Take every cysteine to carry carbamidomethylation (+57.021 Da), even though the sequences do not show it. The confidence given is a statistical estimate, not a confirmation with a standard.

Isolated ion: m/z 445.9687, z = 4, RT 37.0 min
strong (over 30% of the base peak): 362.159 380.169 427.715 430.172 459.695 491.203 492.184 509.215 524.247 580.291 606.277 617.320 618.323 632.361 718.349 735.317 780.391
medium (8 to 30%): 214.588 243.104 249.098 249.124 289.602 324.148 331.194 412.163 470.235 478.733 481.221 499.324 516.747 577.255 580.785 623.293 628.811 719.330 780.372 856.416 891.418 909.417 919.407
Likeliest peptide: HQNEIIHEYFWHK - 99%
PTMs: none; Calculated mass: 1779.8481 Da; Precursor error: -1.4 ppm; Intensity explained: 50%; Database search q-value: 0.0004; Source protein: Pyruvate decarboxylase (EDS130_LOCUS2196, A0A814FSA0); Position in protein: 364-376; Precursor neutral mass: 1779.846 Da; Order not fixed by the main ion series: H1-N3, I6-H7, F10-K13
Interpreted peaks:
| m/z | ion |
|---|---|
| 249.098 | b2-NH3 |
| 324.148 | int WH |
| 362.159 | b3-H2O |
| 380.169 | b3 |
| 412.163 | int HEY-H2O |
| 427.715 | b7-H2O^2 |
| 430.172 | int HEY |
| 481.221 | a4 |
| 491.203 | b4-H2O |
| 492.184 | b4-NH3 |
| 509.215 | b4 |
| 580.291 | y8^2 |
| 617.320 | y4 |
| 718.349 | b6-NH3 |
| 780.391 | y5 |
| 891.418 | y6-H2O |
| 909.417 | y6 |

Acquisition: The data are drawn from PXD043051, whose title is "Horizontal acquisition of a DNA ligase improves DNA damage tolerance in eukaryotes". Sample species: Adineta vaga. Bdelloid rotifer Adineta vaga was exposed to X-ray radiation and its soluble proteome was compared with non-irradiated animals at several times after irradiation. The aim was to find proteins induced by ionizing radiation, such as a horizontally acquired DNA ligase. Sample details: material: whole animal soluble protein extract. The protease used was trypsin. Recorded on timsTOF Pro.